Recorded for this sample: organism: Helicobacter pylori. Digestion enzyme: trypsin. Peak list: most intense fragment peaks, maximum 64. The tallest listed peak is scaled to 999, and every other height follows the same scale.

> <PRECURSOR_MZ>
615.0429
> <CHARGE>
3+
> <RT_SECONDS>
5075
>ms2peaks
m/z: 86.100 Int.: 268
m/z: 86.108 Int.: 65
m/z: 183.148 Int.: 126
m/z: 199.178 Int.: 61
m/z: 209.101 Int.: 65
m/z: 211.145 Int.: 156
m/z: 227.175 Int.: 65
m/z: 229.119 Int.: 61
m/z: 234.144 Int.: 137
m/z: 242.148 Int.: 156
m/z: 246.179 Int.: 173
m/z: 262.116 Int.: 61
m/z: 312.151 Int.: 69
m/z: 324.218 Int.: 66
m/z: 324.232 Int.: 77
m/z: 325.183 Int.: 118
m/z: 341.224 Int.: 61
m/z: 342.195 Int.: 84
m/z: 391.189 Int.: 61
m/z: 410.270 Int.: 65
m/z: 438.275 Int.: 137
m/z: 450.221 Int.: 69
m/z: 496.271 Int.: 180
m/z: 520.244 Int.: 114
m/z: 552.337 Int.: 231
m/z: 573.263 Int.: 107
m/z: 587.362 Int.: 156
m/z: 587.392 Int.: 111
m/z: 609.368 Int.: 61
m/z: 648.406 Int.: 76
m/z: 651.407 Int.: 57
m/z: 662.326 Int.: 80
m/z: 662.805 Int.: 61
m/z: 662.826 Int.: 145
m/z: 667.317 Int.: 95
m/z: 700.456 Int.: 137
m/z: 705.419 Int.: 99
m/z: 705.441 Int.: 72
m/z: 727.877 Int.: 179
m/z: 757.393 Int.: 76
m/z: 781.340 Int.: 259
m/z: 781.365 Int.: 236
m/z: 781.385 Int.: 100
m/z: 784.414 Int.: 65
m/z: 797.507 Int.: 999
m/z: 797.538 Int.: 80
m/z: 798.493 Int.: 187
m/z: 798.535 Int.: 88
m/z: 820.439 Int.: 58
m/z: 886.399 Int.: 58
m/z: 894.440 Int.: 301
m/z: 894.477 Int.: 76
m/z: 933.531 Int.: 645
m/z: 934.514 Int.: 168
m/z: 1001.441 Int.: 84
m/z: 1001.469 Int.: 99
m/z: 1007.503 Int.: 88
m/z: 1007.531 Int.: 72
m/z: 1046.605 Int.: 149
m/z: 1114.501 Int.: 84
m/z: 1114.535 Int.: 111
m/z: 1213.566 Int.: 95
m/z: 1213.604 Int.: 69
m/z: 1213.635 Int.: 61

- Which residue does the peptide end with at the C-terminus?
  Lysine, i.e. K.

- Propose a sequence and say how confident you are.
    IPNLPIGLDIPILLDVK, 99%

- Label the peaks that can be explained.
  797.507: y7, 933.531: b9, 552.337: internal PILLD, 496.271: internal PIGLD, 246.179: y2, 211.145: b2, 587.362: y5, 1046.605: b10, 700.456: y6, 438.275: b4, 183.148: a2, 325.183: b3, 705.419: b7, 648.406: b6, 410.270: a4, 609.368: p-NH3 3+, 651.407: internal PILLDV

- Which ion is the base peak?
  m/z 797.507 corresponds to y7, i.e. the last 7 residues (PILLDVK), charge 1+.

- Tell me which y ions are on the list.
  y2, y5, y6 and y7.

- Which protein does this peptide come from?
  Flagellar hook-associated protein 3 (flgL, A0AAD1G4H8, Helicobacter pylori), residues 417 to 433.

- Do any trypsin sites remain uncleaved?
  Count: 0.